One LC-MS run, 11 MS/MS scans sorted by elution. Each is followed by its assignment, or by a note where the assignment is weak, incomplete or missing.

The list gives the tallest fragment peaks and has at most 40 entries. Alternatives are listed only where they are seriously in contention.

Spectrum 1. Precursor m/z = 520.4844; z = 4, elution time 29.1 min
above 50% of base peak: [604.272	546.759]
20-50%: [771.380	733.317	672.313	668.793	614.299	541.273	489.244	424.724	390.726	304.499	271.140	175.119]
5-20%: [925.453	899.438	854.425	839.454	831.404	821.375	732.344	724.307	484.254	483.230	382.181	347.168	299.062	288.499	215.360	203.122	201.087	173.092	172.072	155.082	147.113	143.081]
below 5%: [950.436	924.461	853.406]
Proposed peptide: QRNTNEEDDEVREAMSR
Chance of being right: 90%
Alternatives: nothing close
Peak annotations:
* 604.272 = y10²⁺
* 546.759 = y9²⁺
* 668.793 = y11²⁺
* 424.724 = y7²⁺
* 489.244 = y8²⁺
* 175.119 = y1
* 733.317 = y12²⁺
* 614.299 = b5
* 173.092 = EA-CO internal
* 382.181 = b3-NH3
* 483.230 = b4-NH3
* 201.087 = EA internal
* 724.307 = y12-H2O²⁺
* 732.344 = y6-NH3

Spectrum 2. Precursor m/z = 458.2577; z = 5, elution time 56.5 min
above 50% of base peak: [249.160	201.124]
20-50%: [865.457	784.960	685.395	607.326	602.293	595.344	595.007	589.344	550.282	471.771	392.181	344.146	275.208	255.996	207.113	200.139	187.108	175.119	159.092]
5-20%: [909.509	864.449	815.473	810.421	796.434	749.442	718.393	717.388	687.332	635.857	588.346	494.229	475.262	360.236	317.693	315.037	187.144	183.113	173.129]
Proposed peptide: LYDIDVAKVNTLIRPDGEKK
Chance of being right: 90%
Alternatives: nothing close
Peak annotations:
* 249.160 = a2
* 685.395 = y12²⁺
* 392.181 = b3
* 471.771 = y8²⁺
* 595.344 = y16³⁺ 13C
* 275.208 = y2
* 595.007 = y16³⁺
* 784.960 = y14²⁺
* 344.146 = DID internal
* 635.857 = y11²⁺
* 749.442 = y13²⁺

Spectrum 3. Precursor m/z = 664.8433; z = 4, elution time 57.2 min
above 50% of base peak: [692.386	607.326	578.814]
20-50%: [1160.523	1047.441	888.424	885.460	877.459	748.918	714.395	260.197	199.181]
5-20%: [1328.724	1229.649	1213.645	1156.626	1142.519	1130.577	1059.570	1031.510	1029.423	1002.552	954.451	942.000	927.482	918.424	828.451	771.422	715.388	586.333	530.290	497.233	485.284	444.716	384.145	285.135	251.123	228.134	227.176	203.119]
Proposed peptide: AVGSSPMGSSEGLLGLGPGPNGHSHLLK
Chance of being right: 90%
Alternatives: nothing close
Peak annotations:
* 607.326 = y12²⁺
* 578.814 = y11²⁺
* 692.386 = y14²⁺
* 1047.441 = b12
* 199.181 = LL-CO internal
* 748.918 = y15²⁺
* 260.197 = y2
* 1160.523 = b13
* 530.290 = y10²⁺
* 1142.519 = b13-H2O
* 1002.552 = y9
* 228.134 = b3
* 1059.570 = y10
* 1156.626 = y11
* 1029.423 = b12-H2O
* 227.176 = LL internal
* 1213.645 = y12

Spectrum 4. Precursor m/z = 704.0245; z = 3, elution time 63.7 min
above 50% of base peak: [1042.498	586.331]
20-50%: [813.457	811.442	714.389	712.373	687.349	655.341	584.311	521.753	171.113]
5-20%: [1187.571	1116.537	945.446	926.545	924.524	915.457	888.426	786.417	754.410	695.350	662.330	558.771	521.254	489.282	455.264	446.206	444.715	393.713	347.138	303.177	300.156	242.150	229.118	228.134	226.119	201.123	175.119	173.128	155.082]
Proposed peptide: AVEAAAAAVAATAPGPEMVEQR
Chance of being right: 99%
Alternatives: nothing close
Peak annotations:
* 1042.498 = y9
* 521.753 = y9²⁺
* 171.113 = b2
* 655.341 = b8
* 175.119 = y1
* 945.446 = y8
* 888.426 = y7
* 226.119 = APG internal
* 300.156 = b3
* 201.123 = VE-CO internal
* 754.410 = b9
* 444.715 = y7²⁺
* 155.082 = PG internal
* 229.118 = VE internal
* 662.330 = y5
* 303.177 = y2
* 242.150 = AAV internal

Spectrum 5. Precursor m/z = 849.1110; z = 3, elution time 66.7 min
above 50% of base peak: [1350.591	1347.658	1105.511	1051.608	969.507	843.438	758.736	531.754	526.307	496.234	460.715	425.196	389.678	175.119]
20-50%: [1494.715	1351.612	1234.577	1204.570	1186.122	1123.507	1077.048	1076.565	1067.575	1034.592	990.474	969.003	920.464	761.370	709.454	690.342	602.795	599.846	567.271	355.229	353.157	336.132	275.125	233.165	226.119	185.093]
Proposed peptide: GVDESGADRFTVLFPSGTPLPARR
Chance of being right: 60%
Alternatives: nothing close
Peak annotations:
* 175.119 = y1
* 843.438 = precursor-NH3³⁺
* 526.307 = y10²⁺
* 1051.608 = y10
* 1347.658 = b13
* 1494.715 = b14
* 1234.577 = b12
* 355.229 = y6²⁺
* 709.454 = y6
* 599.846 = y11²⁺
* 1034.592 = y10-NH3
* 1186.122 = b23²⁺

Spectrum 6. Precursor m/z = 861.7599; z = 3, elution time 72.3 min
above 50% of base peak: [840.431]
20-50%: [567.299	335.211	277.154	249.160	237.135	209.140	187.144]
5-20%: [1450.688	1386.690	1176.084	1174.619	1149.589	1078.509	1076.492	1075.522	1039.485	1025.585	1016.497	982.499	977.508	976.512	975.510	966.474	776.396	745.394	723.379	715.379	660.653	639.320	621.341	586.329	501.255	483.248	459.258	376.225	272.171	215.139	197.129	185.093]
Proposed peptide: YLVLDEADRM[Oxidation]LDMGFEPQIRR
Chance of being right: 90%
Alternatives: nothing close
Peak annotations:
* 840.431 = precursor-CH4SO³⁺
* 567.299 = y9²⁺
* 277.154 = b2
* 249.160 = a2
* 335.211 = y5²⁺
* 1386.690 = b12-CH4SO
* 1450.688 = b12
* 376.225 = b3
* 1039.485 = y17-NH3²⁺
* 586.329 = b5-H2O

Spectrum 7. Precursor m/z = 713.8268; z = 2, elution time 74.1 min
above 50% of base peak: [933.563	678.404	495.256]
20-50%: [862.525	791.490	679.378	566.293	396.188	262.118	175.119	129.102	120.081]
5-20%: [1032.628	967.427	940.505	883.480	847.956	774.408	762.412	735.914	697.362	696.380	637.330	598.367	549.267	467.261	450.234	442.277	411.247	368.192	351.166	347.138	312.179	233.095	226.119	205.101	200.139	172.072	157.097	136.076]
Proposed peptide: TMNLGDFNDIMR
Chance of being right: 90%
Alternatives: nothing close
Peak annotations:
* 120.081 = immonium F
* 175.119 = y1
* 967.427 = y8
* 205.101 = a2
* 347.138 = b3
* 233.095 = b2

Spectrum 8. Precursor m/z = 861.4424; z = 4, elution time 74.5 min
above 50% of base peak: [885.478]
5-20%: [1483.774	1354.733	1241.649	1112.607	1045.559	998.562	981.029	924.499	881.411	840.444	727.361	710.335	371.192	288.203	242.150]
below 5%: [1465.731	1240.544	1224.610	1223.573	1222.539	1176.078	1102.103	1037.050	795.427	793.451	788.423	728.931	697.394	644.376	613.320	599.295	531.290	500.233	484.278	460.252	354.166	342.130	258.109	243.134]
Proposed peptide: EPSLRDSNPDEIEIDFETLKPTTLRELER
Chance of being right: 60%
Alternatives: nothing close
Peak annotations:
* 924.499 = y15²⁺
* 1045.559 = y17²⁺
* 881.411 = b8-H2O
* 981.029 = y16²⁺
* 1222.539 = b11-H2O
* 1240.544 = b11
* 728.931 = y12²⁺
* 793.451 = y13²⁺
* 1102.103 = y18²⁺
* 1037.050 = y17-NH3²⁺

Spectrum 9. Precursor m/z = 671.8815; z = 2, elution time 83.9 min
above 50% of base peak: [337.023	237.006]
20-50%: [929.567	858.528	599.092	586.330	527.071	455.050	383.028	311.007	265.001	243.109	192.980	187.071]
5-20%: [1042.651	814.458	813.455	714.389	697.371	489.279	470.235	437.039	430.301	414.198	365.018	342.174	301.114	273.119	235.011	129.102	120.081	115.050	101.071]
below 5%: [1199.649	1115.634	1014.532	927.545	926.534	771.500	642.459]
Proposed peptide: GGGELASEVLAVLK
Chance of being right: 90%
Alternatives: nothing close
Peak annotations:
* 929.567 = y9
* 858.528 = y8
* 301.114 = b4
* 129.102 = y1-H2O
* 273.119 = a4
* 115.050 = b2
* 1042.651 = y10
* 430.301 = y4
* 414.198 = b5
* 642.459 = y6
* 771.500 = y7

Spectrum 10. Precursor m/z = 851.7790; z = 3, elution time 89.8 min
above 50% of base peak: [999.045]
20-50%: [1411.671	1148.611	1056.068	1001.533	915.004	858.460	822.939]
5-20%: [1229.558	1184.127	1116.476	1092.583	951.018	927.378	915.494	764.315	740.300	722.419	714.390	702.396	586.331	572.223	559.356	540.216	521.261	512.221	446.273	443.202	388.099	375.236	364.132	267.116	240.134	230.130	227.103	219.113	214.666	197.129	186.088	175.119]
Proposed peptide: WAGGANPALAPVLQDFEATIAERR
Chance of being right: 90%
Alternatives: nothing close
Peak annotations:
* 999.045 = y18²⁺
* 822.939 = y14²⁺
* 1148.611 = y22²⁺
* 1056.068 = y19²⁺
* 858.460 = y15²⁺
* 915.004 = y16²⁺
* 1092.583 = y9
* 175.119 = y1
* 540.216 = b6-NH3
* 1184.127 = y23²⁺
* 230.130 = a2
* 443.202 = b5
* 186.088 = AN internal
* 197.129 = PV internal

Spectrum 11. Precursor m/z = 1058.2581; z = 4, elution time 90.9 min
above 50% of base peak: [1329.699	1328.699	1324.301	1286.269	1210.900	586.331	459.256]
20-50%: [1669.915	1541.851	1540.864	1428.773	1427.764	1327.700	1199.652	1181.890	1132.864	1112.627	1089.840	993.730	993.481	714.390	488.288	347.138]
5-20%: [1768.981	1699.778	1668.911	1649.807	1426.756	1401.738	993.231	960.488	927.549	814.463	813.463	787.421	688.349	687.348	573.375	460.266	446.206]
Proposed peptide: LFIGGLSFETTDESLRSHFEQWGTLTDCVVMRDPNTK
Chance of being right: 60%
Alternatives: nothing close
Peak annotations:
* 459.256 = y4
* 1286.269 = y34³⁺
* 993.730 = y35⁴⁺ 13C2
* 993.481 = y35⁴⁺ 13C
* 488.288 = b5
* 993.231 = y35⁴⁺
* 960.488 = y8
* 1649.807 = y15

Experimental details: Sampled organism(s): Mus musculus. Nuclear extracts from 50 million cells, sonication and Benzonase digestion, overnight GFP-trap magnetic agarose immunoprecipitation, five washes. Experimental condition: material: nuclear extract; extract: GFP-trap immunoprecipitate. The enzyme used for digestion was trypsin. The spectra come from Q Exactive HF-X, and fragmentation was by HCD.